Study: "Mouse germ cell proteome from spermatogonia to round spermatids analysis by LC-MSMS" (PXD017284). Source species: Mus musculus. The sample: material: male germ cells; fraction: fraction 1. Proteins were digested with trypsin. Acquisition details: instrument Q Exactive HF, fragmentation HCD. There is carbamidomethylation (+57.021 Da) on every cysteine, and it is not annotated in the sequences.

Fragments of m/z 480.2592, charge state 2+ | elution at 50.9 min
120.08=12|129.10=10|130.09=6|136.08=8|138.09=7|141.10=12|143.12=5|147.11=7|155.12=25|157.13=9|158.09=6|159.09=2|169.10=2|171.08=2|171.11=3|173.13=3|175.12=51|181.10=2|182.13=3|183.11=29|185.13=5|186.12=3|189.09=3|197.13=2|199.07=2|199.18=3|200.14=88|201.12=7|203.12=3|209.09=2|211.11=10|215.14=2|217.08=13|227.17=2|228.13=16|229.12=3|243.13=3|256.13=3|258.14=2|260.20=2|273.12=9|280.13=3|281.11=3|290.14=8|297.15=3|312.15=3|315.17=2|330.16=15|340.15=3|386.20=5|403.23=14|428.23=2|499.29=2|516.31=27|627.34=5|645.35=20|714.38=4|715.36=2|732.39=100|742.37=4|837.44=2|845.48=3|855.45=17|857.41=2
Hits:
* NLSELIDR (0.99)
Modified residues: none; Calculated mass: 958.5084 Da; Error: -4.7 ppm; Intensity explained: 73%; Cleavages seen: 7 of 7; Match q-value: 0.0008; Species: Mus musculus; Order taken from the database: none
Labelled peaks: y1 (175.12), y2 (290.14), y3 (403.23), y4 (516.31), y5 (645.35), y6 (732.39), y7 (845.48), b2 (228.13), b3 (315.17), y1-NH3 (158.09), y2-NH3 (273.12), y3-NH3 (386.20), y4-NH3 (499.29), y5-H2O (627.34), y6-H2O (714.38), y6-NH3 (715.36), b2-NH3 (211.11), b3-H2O (297.15), a2 (200.14), int(LS-CO) (173.13), int(LS-H2O) (183.11), int(SE-CO) (189.09), int(SE-H2O) (199.07), int(LI-CO) (199.18), int(LS) (201.12), int(EL-CO) (215.14), int(SE) (217.08), int(LI) (227.17), int(ID) (229.12), int(EL) (243.13), int(LSE-H2O) (312.15), int(LSE) (330.16)